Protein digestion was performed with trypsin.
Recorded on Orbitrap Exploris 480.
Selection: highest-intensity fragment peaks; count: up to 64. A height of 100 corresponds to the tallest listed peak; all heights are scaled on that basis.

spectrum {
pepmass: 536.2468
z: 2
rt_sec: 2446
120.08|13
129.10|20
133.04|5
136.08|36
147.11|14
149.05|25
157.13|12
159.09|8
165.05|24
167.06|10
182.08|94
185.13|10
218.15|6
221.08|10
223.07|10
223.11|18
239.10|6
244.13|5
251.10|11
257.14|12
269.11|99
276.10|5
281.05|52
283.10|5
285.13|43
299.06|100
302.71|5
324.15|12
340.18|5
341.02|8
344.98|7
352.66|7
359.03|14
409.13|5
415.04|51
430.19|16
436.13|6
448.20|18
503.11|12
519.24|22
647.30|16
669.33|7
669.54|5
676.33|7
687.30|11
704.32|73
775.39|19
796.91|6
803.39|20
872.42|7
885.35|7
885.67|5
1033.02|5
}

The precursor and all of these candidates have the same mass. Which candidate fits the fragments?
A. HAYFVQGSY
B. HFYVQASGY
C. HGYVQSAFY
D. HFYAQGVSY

HFYAQGVSY, candidate D. Tally of matched b and y ions: 4 for A, 3 for B, 1 for C and 10 for D.

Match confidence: confident, 99%
Identified fragments: 120.08 -> Imm-F; 136.08 -> Imm-Y; 182.08 -> y1; 244.13 -> internal GVS; 251.10 -> y2-H2O; 257.14 -> a2; 269.11 -> y2; 285.13 -> b2; 324.15 -> b5 2+; 352.66 -> b6 2+; 430.19 -> b3-H2O; 448.20 -> b3; 519.24 -> b4; 647.30 -> b5; 676.33 -> a6; 687.30 -> b6-NH3; 704.32 -> b6; 775.39 -> a7; 803.39 -> b7; 872.42 -> b8-H2O